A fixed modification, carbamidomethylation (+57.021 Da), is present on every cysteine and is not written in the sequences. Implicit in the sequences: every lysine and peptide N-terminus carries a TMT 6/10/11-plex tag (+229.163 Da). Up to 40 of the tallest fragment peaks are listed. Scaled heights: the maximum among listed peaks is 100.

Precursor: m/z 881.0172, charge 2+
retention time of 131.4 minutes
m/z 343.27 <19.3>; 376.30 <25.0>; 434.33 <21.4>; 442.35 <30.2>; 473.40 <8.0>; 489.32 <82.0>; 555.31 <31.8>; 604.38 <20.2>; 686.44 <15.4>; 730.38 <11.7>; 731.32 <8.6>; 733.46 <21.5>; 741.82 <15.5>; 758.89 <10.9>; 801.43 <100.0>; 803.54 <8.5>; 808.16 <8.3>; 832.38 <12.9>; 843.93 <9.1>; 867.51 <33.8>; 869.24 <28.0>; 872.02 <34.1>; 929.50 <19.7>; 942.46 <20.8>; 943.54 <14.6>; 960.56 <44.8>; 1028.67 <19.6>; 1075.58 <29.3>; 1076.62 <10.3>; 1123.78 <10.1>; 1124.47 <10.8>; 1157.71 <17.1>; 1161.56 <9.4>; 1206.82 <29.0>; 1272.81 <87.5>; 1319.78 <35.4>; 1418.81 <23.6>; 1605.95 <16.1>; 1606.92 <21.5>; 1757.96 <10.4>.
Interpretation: LVLMDQVEDLK (0.99)
Molecular formula: C73[13C]8H139N15[15N]2O23S | Monoisotopic mass: 1760.0160 Da | Precursor error: +2.2 ppm | Matched intensity: 72% | Bond coverage: 10 of 10 | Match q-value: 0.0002 | Protein match: Ribosomal RNA processing protein 36 (PAPYR_2687, A0ABQ8UNV0) | Location: 1067-1077 | Measured neutral mass: 1760.020 Da | Stretches of unproven order: none
Fragment ions: 801.43 b5; 1272.81 b9; 489.32 y2; 960.56 y6; 1319.78 y9; 872.02 parent-18^2; 555.31 b3; 442.35 b2; 1075.58 y7; 1206.82 y8; 376.30 y1; 1418.81 y10; 733.46 y4; 604.38 y3; 929.50 b6; 1028.67 b7; 343.27 b1; 1157.71 b8; 686.44 b4; 832.38 y5; 1076.62 y7 13C

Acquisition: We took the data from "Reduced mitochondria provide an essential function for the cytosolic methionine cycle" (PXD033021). This sample is of Paratrimastix pyriformis origin. Recorded for this sample: material: cells; tmt channels: differential centrifugation subcellular fractions (LOPIT). The enzyme used for digestion was trypsin. Acquired on Orbitrap Fusion with CID. Fragment masses are of low resolution, good to about 0.5 m/z.